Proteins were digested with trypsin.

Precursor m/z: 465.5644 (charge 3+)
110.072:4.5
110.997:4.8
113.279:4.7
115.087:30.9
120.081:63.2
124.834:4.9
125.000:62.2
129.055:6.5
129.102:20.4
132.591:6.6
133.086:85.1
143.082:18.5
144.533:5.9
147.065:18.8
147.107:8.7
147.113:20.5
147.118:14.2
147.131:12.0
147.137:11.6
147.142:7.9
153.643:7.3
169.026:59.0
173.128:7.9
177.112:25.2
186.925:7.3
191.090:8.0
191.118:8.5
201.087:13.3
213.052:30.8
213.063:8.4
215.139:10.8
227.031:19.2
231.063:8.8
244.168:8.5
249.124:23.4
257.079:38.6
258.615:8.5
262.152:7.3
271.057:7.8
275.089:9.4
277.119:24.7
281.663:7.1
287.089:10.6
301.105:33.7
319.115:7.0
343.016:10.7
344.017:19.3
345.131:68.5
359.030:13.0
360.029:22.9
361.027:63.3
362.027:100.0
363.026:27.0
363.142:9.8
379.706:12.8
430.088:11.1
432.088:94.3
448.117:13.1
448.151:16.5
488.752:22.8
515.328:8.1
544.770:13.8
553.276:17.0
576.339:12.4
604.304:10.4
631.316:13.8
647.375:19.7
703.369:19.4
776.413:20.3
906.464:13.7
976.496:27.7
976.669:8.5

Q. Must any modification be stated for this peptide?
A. No, none to report.

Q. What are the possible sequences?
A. AAFEAEEAEKATK [firm]

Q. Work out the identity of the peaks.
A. 120.081 -> immonium F, 115.087 -> a(2), 976.496 -> y(9), 488.752 -> y(9)++, 147.113 -> y(1), 129.102 -> y(1)-H2O, 776.413 -> y(7), 647.375 -> y(6), 143.082 -> b(2), 553.276 -> y(10)++, 544.770 -> y(10)-NH3++, 379.706 -> y(7)-H2O++, 576.339 -> y(5), 262.152 -> a(3)

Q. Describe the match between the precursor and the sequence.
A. m/z calculated: 465.5648. Resulting error: -0.8 ppm.

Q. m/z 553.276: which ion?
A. Ion y(10)++ is the peak at m/z 553.276: the last 10 residues (EAEEAEKATK), charge 2+.